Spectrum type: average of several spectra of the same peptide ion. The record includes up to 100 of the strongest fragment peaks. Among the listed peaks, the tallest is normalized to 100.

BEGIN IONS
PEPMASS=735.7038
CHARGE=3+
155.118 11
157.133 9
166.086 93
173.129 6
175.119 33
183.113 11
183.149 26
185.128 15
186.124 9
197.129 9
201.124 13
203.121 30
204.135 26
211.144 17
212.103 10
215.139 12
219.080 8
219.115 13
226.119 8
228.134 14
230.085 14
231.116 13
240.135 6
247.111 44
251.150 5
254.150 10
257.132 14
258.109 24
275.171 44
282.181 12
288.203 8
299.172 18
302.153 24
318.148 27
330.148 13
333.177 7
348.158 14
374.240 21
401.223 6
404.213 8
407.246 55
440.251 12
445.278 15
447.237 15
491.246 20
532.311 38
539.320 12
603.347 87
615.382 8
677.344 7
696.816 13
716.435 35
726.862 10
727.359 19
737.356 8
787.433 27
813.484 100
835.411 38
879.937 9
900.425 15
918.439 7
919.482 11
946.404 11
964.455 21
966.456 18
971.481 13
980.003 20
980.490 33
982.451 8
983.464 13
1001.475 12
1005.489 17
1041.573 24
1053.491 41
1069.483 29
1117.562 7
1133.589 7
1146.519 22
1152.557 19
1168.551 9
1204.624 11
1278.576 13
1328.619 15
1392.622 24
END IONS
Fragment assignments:
y2 204.135
y3 275.171
y4 374.240
y5 445.278
y6 532.311
y7 603.347
y8 716.435
y9 813.484
y9²⁺ 407.246
y12 1041.573
y13 1204.624
y19²⁺ 879.937
y21²⁺ 980.003
b2 247.111
b3 348.158
b9 900.425
b10 1001.475
b13 1278.576
b14 1392.622
b14²⁺ 696.816
y2-H2O 186.124
y21-NH3²⁺ 971.481
b2-CH4SO 183.113
b3-H2O 330.148
b5-CH4SO 440.251
b10-H2O 983.464
b11-H2O 1146.519
b14-CH4SO 1328.619
a2 219.115
internal-LA-CO 157.133
internal-TV-CO 173.129
internal-PL-CO 183.149
internal-LA 185.128
internal-TV 201.124
internal-PL 211.144
internal-NP 212.103
internal-VAG 228.134
internal-PLA 282.181
internal-AVAG 299.172
internal-PLASAV 539.320
y21²⁺ M+1 980.490
Proposed peptide: VM[Oxidation]TVGTHGTTYGGNPLASAVAGK
Probability correct: 0.99
Other possibilities: none
Molecular formula: C94H153N27O32S; Calculated mass: 2204.0896 Da; Source protein: Succinylornithine transaminase (astC, P77581); Location: 272-294; Protein's organism: Escherichia coli

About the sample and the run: The sample comes from Escherichia coli. The method of fragmentation was HCD.